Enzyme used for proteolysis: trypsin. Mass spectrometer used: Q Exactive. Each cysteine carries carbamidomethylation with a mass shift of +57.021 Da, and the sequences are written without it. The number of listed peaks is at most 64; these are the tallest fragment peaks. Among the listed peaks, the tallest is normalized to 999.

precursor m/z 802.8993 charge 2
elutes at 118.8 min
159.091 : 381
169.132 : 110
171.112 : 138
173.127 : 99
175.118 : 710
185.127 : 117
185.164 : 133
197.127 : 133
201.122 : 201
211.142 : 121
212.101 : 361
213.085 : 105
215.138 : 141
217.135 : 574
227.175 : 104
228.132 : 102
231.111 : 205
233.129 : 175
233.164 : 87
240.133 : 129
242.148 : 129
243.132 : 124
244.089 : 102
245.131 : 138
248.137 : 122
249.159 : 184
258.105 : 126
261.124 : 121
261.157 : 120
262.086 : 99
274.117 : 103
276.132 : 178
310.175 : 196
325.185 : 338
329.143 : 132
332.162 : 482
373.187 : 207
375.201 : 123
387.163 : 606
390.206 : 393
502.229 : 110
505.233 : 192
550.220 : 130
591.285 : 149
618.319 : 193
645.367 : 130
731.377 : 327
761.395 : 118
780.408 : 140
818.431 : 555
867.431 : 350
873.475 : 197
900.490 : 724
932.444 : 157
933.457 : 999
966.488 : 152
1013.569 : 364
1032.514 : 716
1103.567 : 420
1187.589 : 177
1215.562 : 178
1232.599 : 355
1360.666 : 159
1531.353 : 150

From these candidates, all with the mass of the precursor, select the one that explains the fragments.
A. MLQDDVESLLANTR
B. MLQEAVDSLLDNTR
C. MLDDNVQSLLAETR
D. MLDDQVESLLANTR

Candidate B: MLQEAVDSLLDNTR.

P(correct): 99%
Peak identities: 175.118: y1 +R | 390.206: y3 +NT | 505.233: y4 +D | 618.319: y5 +L | 818.431: y7 +SL | 933.457: y8 +D | 1032.514: y9 +V | 1103.567: y10 +A | 1232.599: y11 +E | 1360.666: y12 +Q | 245.131: b2 +ML | 373.187: b3 +Q | 502.229: b4 +E | 217.135: a2 | 329.143: internal QEA